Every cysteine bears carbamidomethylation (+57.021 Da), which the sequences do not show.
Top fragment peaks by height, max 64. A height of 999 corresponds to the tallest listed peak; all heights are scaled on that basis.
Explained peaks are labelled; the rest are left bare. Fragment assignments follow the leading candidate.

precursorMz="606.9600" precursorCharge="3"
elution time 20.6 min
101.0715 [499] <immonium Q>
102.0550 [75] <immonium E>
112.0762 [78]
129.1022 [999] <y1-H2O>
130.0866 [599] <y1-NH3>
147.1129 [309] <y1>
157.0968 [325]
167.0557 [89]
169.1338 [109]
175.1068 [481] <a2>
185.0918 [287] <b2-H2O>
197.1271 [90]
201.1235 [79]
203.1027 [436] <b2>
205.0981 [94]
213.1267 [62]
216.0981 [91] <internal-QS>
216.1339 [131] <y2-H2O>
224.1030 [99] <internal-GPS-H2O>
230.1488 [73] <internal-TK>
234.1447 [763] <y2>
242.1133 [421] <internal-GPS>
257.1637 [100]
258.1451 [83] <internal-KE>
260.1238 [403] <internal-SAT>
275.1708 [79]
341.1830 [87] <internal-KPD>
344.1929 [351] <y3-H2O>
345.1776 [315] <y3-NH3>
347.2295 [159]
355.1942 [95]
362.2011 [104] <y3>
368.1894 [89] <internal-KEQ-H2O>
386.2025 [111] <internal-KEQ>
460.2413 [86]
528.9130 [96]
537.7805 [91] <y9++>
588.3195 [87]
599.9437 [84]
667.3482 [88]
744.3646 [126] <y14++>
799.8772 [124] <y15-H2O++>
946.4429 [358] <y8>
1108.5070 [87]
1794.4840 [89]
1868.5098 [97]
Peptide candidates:
  TTEGPSATKPDDKEQSK - 90%
Modified residues: none | Formula: C74H123N21O32 | Calculated mass: 1817.8643 Da | Matched intensity: 78% | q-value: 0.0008 | Organism: Mus musculus | Stretches of unproven order: G4-T8, P10-E14

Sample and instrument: The biological material was derived from Mus musculus. Sample conditions: strain: C57BL/6J; material: hippocampus; time: 7 days after status epilepticus induction. Proteins were subjected to digestion with trypsin. Source instrument: Q Exactive.